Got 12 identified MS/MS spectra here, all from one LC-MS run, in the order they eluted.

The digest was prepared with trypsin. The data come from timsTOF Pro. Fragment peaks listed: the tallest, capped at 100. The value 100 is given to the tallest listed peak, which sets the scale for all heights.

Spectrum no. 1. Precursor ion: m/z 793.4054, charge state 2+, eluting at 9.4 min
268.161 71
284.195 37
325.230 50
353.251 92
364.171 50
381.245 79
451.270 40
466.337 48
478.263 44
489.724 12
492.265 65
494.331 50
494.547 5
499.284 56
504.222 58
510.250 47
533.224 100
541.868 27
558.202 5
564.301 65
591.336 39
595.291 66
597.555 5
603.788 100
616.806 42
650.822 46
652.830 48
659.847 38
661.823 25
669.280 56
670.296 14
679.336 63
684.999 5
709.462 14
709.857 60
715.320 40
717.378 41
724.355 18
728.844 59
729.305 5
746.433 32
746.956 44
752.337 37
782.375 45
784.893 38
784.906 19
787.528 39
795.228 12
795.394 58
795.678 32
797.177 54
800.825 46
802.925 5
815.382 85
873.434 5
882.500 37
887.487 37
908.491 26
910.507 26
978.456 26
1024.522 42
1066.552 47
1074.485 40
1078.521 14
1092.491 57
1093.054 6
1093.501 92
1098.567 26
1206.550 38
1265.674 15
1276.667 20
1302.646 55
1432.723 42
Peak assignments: y4 = 492.265, y7 = 815.382, y8 = 978.456, y8^2+ = 489.724, y9 = 1092.491, y11^2+ = 659.847, b3 = 268.161, b4 = 381.245, b5 = 494.331, b8 = 908.491, b12 = 1302.646, y9-H2O = 1074.485, y11-H2O^2+ = 650.822, b6-NH3 = 591.336, a4 = 353.251, a5 = 466.337, prec-NH3^2+ = 784.906
Interpretation: GPLLLNYHDAHAHK (confident, 99%)
Mass error: -12.5 ppm; Bonds covered: 8 of 13

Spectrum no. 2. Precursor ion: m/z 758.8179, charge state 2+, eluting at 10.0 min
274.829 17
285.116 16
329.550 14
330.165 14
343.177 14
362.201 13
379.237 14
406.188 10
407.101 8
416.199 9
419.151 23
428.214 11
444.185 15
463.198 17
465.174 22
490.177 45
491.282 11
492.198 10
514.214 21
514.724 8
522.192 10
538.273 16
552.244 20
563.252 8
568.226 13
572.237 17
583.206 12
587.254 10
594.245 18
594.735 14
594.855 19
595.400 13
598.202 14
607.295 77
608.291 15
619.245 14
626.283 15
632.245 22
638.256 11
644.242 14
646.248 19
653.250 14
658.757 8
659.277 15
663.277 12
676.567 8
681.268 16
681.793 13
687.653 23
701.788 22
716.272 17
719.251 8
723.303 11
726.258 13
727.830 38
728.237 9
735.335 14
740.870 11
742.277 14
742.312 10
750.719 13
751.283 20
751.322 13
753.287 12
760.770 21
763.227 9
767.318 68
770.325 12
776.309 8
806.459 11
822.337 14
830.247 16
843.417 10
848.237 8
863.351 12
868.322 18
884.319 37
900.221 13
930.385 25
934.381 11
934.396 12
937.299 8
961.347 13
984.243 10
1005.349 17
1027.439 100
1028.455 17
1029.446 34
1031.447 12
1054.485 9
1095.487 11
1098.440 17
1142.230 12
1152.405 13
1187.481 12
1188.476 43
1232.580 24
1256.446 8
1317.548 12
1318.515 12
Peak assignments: y3 = 362.201, y6 = 607.295, y7 = 767.318, y8 = 930.385, y9 = 1027.439, y10 = 1187.481, y10^2+ = 594.245, y11^2+ = 658.757, b3 = 330.165, b5 = 587.254
Interpretation: SIEC(cam)PYC(cam)SSASQK (confident, 99%)
Mass error: -8.0 ppm; Bonds covered: 7 of 12

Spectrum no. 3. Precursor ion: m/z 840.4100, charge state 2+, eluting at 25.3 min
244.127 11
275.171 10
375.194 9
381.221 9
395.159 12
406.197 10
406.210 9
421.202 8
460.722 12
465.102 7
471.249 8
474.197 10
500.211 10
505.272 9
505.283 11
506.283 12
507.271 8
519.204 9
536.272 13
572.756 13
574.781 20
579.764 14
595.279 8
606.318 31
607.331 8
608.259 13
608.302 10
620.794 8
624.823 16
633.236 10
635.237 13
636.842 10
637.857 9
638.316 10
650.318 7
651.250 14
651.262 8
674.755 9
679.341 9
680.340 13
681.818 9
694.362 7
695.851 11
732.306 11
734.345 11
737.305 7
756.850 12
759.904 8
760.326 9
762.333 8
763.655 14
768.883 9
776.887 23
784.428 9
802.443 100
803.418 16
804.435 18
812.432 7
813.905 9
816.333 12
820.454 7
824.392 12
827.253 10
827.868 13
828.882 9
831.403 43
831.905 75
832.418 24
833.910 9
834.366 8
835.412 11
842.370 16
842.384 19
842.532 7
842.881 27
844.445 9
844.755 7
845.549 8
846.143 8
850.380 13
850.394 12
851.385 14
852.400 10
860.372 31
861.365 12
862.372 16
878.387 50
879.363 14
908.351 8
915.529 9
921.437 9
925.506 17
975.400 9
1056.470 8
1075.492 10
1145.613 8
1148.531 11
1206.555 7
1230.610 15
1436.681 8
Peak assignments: y2 = 275.171, y3 = 406.210, y4 = 505.283, y5 = 606.318, y7 = 802.443, y8 = 915.529, y11^2+ = 636.842, y12^2+ = 694.362, b5 = 651.262, b7 = 878.387, y7-H2O = 784.428, y9-H2O^2+ = 506.283, b4-NH3 = 519.204, b7-H2O = 860.372, b7-NH3 = 861.365, b10-NH3^2+ = 579.764, a7 = 850.394, prec-H2O^2+ = 831.403, prec-NH3^2+ = 831.905
Interpretation: EYDKDNIPVTVMQK (confident, 99%)
Mass error: -10.8 ppm; Bonds covered: 9 of 13

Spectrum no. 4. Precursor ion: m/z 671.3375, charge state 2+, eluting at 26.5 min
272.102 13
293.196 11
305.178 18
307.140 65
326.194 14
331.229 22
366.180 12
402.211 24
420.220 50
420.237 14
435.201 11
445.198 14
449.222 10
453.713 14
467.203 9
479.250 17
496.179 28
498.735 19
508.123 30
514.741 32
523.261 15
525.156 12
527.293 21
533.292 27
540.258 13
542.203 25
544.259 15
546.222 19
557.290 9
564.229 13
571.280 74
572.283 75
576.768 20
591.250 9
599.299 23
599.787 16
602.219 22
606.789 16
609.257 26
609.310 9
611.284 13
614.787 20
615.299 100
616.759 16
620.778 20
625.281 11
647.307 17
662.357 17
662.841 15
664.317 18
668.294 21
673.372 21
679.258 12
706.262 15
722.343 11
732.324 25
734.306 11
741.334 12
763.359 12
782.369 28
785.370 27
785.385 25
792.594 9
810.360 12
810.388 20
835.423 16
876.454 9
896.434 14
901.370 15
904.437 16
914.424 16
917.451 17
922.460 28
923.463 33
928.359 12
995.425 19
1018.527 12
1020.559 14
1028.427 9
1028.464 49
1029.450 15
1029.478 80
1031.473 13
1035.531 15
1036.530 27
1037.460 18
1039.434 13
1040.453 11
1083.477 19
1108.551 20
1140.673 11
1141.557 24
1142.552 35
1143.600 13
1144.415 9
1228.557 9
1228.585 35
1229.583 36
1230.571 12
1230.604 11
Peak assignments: y2 = 307.140, y3 = 420.220, y6 = 785.385, y7 = 914.424, y8 = 1028.464, y8^2+ = 514.741, y9 = 1141.557, y9^2+ = 571.280, y10 = 1228.585, y10^2+ = 614.787, b5 = 557.290, b8 = 922.460, b9 = 1035.531, y3-H2O = 402.211, y7-H2O = 896.434, b5-NH3 = 540.258, b8-H2O = 904.437, b9-NH3 = 1018.527, prec-NH3^2+ = 662.841, b8 13C = 923.463, y10 13C = 1229.583
Interpretation: ISLNEDHLLC(cam)K (confident, 99%)
Mass error: -11.5 ppm; Bonds covered: 7 of 10

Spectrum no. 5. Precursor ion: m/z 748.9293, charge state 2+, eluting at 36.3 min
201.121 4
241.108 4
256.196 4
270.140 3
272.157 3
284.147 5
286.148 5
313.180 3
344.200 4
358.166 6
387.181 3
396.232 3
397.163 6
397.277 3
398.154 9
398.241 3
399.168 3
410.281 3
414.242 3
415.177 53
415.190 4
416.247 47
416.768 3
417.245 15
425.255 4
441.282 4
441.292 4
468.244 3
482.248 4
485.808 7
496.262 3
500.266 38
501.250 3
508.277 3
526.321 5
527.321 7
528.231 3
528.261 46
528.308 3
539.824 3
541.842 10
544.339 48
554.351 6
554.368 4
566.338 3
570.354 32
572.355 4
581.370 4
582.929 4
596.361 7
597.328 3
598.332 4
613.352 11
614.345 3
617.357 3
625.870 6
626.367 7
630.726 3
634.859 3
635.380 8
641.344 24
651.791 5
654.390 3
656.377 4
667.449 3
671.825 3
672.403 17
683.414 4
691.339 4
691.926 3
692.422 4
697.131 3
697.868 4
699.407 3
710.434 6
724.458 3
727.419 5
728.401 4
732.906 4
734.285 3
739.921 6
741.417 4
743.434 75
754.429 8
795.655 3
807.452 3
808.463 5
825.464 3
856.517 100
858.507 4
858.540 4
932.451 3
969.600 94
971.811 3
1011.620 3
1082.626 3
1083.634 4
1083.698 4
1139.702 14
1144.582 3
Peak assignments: y4 = 416.247, y5 = 544.339, y6 = 672.403, y7 = 743.434, y8 = 856.517, y9 = 969.600, y10^2+ = 541.842, y11 = 1139.702, y11^2+ = 570.354, b4 = 415.177, b5 = 528.261, b6 = 641.344, b7 = 754.429, b8 = 825.464, y6-H2O = 654.390, y12-H2O^2+ = 625.870, y12-NH3^2+ = 626.367, b8-H2O = 807.452, a2 = 201.121, a4 = 387.181, a5 = 500.266, a6 = 613.352, prec-H2O^2+ = 739.921, int. PAT = 270.140, int. GIII = 397.277
Interpretation: DLEGIIIAQKPATK (confident, 99%)
Mass error: -11.3 ppm; Bonds covered: 8 of 13

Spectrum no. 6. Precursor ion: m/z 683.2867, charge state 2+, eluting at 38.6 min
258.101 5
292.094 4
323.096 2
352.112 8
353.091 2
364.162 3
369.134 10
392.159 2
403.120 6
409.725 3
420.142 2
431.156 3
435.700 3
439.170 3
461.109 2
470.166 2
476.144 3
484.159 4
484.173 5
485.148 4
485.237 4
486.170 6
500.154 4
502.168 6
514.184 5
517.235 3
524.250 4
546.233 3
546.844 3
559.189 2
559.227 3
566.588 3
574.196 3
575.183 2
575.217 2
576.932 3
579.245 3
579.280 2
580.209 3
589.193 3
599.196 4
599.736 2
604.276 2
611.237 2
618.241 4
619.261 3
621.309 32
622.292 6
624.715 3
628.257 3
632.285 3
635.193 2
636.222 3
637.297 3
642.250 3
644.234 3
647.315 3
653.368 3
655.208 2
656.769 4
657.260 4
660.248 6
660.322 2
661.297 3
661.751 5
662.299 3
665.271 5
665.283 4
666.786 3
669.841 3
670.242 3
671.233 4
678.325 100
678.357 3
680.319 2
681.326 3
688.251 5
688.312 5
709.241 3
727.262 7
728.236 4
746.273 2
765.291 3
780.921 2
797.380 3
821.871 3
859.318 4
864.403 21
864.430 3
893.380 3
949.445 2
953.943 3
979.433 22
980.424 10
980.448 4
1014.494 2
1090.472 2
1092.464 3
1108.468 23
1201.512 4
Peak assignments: y3 = 524.250, y4 = 621.309, y5 = 678.325, y6 = 864.403, y7 = 979.433, y8 = 1108.468, b2 = 258.101, b4 = 502.168, b5 = 688.251, y4-NH3 = 604.276, y5-NH3 = 661.297, y8-H2O = 1090.472, y8-NH3^2+ = 546.233, b3-H2O = 369.134, b4-H2O = 484.159, b4-NH3 = 485.148, b5-H2O = 670.242, b5-NH3 = 671.233, b6-H2O = 727.262, b6-NH3 = 728.236
Interpretation: EQEDWGPYWR (confident, 99%)
Mass error: -14.4 ppm; Bonds covered: 6 of 9

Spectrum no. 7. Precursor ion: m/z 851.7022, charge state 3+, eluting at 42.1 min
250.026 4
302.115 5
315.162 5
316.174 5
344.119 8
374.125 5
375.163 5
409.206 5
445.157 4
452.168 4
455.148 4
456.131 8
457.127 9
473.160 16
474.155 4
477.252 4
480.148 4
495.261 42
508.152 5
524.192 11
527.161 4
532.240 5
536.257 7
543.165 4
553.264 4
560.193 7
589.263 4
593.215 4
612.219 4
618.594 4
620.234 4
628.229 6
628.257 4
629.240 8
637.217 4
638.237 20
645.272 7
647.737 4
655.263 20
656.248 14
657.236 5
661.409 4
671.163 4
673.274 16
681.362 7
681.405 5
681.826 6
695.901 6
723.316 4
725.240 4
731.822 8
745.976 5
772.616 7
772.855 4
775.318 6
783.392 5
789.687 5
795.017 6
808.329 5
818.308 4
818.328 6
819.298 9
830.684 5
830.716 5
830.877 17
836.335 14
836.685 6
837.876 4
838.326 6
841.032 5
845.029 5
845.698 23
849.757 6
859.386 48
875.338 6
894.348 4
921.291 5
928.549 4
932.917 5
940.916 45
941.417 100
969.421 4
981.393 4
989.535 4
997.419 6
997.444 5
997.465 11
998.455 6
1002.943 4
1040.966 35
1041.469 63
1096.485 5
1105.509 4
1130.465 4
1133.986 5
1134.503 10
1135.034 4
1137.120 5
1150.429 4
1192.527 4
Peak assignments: y4 = 495.261, y6 = 681.362, y9^2+ = 536.257, y12^2+ = 731.822, y14^2+ = 830.877, y15^2+ = 859.386, y16^2+ = 940.916, y17^2+ = 997.465, y18^2+ = 1040.966, y19^2+ = 1105.509, y20^2+ = 1133.986, b4 = 344.119, b5 = 473.160, b6 = 560.193, b7 = 673.274, b8 = 836.335, y4-H2O = 477.252, y12-NH3^2+ = 723.316, y19-H2O^2+ = 1096.485, b5-H2O = 455.148, b5-NH3 = 456.131, b6-NH3 = 543.165, b7-H2O = 655.263, b7-NH3 = 656.248, b8-H2O = 818.328, b8-NH3 = 819.298, b9-H2O = 875.338, prec-H2O^3+ = 845.698, y16^2+ 13C = 941.417, y18^2+ 13C = 1041.469
Interpretation: GDNGESIYGPTFEDENFSVPHNK (probable, 90%)
Mass error: -9.6 ppm; Bonds covered: 11 of 22

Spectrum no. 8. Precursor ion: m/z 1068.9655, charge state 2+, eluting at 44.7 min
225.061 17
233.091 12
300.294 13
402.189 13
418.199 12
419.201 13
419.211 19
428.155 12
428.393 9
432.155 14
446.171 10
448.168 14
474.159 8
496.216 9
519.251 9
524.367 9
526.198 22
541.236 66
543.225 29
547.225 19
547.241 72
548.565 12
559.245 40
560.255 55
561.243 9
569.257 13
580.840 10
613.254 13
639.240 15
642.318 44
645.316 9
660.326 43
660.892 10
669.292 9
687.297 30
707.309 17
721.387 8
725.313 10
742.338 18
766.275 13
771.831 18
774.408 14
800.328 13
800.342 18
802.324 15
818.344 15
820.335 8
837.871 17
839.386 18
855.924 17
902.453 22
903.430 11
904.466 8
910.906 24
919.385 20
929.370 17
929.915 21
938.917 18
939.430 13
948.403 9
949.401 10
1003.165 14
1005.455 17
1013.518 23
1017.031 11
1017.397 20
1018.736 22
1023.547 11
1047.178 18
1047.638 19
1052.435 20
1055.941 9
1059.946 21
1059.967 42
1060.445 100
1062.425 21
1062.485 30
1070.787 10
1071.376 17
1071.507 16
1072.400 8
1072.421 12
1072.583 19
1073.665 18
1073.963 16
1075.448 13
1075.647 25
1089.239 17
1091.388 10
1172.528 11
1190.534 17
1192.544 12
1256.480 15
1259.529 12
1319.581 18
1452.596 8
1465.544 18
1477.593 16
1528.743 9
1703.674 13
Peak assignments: y3 = 418.199, y4 = 547.241, y5 = 660.326, y7 = 902.453, y8 = 1062.485, y9 = 1190.534, y10 = 1319.581, y15^2+ = 938.917, b4 = 446.171, b5 = 559.245, b6 = 687.297, b7 = 818.344, b9 = 1075.448, b12 = 1477.593, y5-H2O = 642.318, y9-H2O = 1172.528, y13-NH3^2+ = 837.871, y15-H2O^2+ = 929.915, b4-H2O = 428.155, b5-H2O = 541.236, b6-H2O = 669.292, b7-H2O = 800.342, b8-H2O = 929.370, a2 = 233.091, prec-H2O^2+ = 1059.967, prec-NH3^2+ = 1060.445
Interpretation: EMGQLQMEQC(cam)ELLEDQR (confident, 99%)
Mass error: -5.7 ppm; Bonds covered: 11 of 16

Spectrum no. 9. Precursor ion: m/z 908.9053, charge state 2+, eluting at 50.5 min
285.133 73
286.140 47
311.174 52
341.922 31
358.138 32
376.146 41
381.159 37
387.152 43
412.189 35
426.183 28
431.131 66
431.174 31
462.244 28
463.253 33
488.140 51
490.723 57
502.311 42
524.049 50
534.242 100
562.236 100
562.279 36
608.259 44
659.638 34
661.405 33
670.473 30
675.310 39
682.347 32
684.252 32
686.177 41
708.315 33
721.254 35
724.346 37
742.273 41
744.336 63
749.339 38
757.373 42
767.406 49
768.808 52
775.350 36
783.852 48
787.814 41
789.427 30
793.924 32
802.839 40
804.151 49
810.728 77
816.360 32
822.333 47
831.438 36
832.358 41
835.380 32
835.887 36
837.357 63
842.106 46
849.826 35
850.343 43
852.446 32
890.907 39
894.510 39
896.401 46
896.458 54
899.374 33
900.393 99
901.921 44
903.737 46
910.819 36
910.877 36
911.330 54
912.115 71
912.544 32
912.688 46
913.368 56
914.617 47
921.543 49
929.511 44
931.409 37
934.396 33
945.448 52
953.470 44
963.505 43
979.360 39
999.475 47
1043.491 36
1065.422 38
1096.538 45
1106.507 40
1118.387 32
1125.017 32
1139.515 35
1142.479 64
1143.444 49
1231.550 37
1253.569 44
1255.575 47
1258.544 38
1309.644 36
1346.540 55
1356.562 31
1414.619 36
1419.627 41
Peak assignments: y6 = 708.315, y7 = 837.357, y11 = 1255.575, b2 = 285.133, b4 = 562.236, b3-H2O = 381.159, b6-H2O = 744.336, a4 = 534.242, prec-NH3^2+ = 900.393
Interpretation: HFNYLSFAEMDEVSK (probable, 90%)
Mass error: -9.8 ppm; Bonds covered: 4 of 14

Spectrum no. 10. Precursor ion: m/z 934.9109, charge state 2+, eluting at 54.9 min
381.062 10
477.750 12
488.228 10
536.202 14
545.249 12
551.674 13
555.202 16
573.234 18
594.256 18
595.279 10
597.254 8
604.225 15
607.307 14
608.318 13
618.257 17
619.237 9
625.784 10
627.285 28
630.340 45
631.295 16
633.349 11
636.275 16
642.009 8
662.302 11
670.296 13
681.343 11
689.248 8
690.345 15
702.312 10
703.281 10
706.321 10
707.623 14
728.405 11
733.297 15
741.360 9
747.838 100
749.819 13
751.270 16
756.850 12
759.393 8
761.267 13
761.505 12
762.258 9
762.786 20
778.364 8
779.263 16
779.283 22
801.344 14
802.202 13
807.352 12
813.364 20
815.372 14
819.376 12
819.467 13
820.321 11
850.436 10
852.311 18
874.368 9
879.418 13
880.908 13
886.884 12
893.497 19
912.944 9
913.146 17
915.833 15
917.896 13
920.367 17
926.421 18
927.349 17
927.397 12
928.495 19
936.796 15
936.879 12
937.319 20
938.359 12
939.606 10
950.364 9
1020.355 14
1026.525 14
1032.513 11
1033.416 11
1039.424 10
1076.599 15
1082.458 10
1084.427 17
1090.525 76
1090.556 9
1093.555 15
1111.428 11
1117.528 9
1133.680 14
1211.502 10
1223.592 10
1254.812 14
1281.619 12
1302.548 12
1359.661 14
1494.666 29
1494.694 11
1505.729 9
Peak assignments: y6 = 630.340, y7 = 759.393, y10 = 1090.556, y11^2+ = 625.784, y13 = 1494.694, y13^2+ = 747.838, y14^2+ = 813.364, b6 = 779.283, y7-H2O = 741.360, b6-H2O = 761.267, b6-NH3 = 762.258
Interpretation: ENMPFC(cam)PSFEPDSLAK (probable, 90%)
Mass error: -2.6 ppm; Bonds covered: 6 of 15

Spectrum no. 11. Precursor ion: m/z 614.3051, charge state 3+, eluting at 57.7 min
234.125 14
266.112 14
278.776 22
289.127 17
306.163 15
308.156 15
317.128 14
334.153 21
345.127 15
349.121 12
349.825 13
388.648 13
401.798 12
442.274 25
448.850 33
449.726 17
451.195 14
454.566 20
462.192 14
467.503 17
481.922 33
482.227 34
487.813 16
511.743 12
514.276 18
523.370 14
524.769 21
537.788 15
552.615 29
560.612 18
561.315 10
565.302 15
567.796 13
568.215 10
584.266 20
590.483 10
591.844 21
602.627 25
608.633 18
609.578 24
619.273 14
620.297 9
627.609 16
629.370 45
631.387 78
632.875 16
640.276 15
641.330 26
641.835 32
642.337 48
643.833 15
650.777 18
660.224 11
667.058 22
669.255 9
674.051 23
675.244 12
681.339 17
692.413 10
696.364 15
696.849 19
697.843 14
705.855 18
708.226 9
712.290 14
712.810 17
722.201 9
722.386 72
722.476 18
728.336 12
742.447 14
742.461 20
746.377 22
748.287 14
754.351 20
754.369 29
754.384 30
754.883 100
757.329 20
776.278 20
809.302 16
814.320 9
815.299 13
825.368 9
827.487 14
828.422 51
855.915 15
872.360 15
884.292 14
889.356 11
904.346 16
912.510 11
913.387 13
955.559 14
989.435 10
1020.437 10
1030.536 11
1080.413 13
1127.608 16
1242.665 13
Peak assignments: y2 = 306.163, y5 = 629.370, y6 = 742.461, y9 = 1127.608, y11^2+ = 641.330, y12^2+ = 705.855, y13^2+ = 754.384, b2 = 334.153, y2-NH3 = 289.127, y12-H2O^2+ = 696.849, y13-CH4SO^2+ = 722.386, prec-NH3^3+ = 608.633, y11^2+ 13C = 641.835, y11^2+ 13C2 = 642.337
Interpretation: WFPEGPTHM(ox)LPLLMR (probable, 90%)
Mass error: -12.5 ppm; Bonds covered: 7 of 14

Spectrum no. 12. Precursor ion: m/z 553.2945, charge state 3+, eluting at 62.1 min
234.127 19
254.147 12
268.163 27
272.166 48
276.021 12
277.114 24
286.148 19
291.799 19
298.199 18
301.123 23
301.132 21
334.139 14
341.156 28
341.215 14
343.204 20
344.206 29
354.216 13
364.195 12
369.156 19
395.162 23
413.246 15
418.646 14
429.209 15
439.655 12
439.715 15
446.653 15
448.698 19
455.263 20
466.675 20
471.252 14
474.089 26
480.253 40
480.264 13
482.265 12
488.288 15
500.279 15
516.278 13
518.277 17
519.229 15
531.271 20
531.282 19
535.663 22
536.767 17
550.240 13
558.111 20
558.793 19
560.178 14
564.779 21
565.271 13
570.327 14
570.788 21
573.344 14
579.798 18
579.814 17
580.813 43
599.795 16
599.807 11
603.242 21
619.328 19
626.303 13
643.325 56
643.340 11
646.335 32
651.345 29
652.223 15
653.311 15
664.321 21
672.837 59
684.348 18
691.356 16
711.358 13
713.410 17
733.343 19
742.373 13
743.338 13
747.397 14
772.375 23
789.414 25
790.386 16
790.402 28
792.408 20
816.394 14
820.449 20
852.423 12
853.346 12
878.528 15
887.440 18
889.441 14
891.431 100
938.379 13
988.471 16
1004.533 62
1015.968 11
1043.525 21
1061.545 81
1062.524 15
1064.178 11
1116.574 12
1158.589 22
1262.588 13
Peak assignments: y2 = 272.166, y3 = 343.204, y4 = 480.264, y5 = 643.325, y6 = 790.402, y7 = 891.431, y8 = 1004.533, y9 = 1061.545, y9^2+ = 531.282, y10 = 1158.589, y10^2+ = 579.814, y11^2+ = 672.837, b4 = 500.279, b13^2+ = 742.373, y5-NH3 = 626.303, y9-H2O = 1043.525, y10-H2O^2+ = 570.788, y11-NH3^2+ = 664.321, b4-H2O = 482.265, int. PGL = 268.163, int. WPG = 341.156, int. PGLTF = 516.278, int. FYHA = 519.229
Interpretation: SLLWPGLTFYHAPR (confident, 99%)
Mass error: -9.6 ppm; Bonds covered: 11 of 13